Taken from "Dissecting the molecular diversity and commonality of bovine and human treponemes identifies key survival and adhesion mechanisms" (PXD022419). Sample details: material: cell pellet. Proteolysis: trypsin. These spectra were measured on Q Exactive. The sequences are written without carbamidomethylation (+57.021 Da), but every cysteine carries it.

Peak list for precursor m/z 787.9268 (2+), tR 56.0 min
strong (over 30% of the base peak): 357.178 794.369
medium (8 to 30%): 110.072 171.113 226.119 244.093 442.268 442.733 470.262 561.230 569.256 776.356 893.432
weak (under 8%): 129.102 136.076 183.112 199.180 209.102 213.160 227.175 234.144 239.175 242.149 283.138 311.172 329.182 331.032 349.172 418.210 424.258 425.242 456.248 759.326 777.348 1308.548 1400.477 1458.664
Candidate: LGADIIVVPQGYDSK - almost certain
Chemical formula: C71H115N17O23
Calculated monoisotopic mass: 1573.8352 Da
Explained intensity: 81%
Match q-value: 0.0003
Source protein: ABC3 transporter permease protein domain-containing protein (HMPREF9195_02233, A0AA87TE22)
Residues: 62-76
Precursor neutral mass: 1573.839 Da
Residues whose order the peaks leave open: L1-G2, I6-V7, P9-Q10, G11-Y12, S14-K15
Fragment matches: 234.144: y2; 349.172: y3; 569.256: y5; 794.369: y7; 893.432: y8; 171.113: b2; 242.149: b3; 357.178: b4; 470.262: b5; 129.102: y1-H2O; 776.356: y7-H2O; 777.348: y7-NH3; 329.182: a4; 442.268: a5; 199.180: internal II-CO; 213.160: internal IV; 226.119: internal PQ; 227.175: internal II; 244.093: internal GAD; 283.138: internal PQG; 424.258: internal VVPQ; 561.230: internal PQGYD; 136.076: Y immonium